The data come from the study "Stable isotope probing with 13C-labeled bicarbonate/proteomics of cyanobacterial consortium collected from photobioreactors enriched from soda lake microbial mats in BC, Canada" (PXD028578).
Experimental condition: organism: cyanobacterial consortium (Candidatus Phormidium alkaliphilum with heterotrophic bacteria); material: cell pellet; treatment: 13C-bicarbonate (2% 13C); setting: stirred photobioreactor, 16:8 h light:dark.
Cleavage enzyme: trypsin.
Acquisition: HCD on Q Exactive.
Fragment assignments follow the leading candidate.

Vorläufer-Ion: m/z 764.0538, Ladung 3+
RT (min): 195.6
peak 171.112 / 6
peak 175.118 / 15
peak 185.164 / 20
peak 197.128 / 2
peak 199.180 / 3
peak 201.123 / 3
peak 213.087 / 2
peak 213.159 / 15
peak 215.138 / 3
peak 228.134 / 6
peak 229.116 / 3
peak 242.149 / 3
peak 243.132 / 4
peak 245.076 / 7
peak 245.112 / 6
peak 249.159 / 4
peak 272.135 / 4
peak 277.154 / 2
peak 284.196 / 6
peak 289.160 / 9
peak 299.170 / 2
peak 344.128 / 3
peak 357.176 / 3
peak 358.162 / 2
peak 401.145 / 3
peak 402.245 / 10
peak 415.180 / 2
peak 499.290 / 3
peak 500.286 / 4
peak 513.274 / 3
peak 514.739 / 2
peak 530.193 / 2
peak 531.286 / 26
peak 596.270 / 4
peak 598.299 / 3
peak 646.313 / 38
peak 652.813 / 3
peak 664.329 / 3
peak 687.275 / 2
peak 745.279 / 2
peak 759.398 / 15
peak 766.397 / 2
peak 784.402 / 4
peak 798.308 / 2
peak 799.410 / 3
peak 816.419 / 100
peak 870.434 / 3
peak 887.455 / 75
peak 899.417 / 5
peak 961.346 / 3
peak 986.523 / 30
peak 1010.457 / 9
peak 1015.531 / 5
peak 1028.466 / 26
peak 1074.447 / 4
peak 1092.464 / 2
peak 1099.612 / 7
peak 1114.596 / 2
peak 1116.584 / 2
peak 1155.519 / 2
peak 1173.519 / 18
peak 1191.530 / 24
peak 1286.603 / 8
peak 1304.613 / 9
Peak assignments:
175.118: y1 +R
289.160: y2 +N
402.245: y3 +I
531.286: y4 +E
646.313: y5 +D
759.398: y6 +I
816.419: y7 +G
887.455: y8 +A
986.523: y9 +V
1099.612: y10 +L
213.159: b2 +LV
284.196: b3 +A
499.290: b6 +GGT
784.402: b9 +GPM
1028.466: b11 +DE
1191.530: b12 +Y
1304.613: b13 +L
272.135: y2-NH3
513.274: y4-H2O
870.434: y8-NH3
1010.457: b11-H2O
1173.519: b12-H2O
1286.603: b13-H2O
185.164: a2
171.112: VA internal
201.123: ID-CO internal
215.138: EI-CO internal
228.134: IN internal
229.116: ID internal
242.149: AGI internal
243.132: EI internal
245.076: DE internal
249.159: YL-CO internal
277.154: YL internal
344.128: PMD internal
357.176: EIN internal
358.162: IDE internal
401.145: GPMD internal
415.180: GIDE internal
Peptide: LVAGGTGPMDEYLVAGIDEINR (almost certain)
Precursor mass error: +3.7 ppm | Bonds covered: 15 of 21 | Neutral mass: 2289.140 Da | Peptide ends: one end was not made by the enzyme | Order taken from the database: L1-V2, G4-T6, G7-M9, D10-E11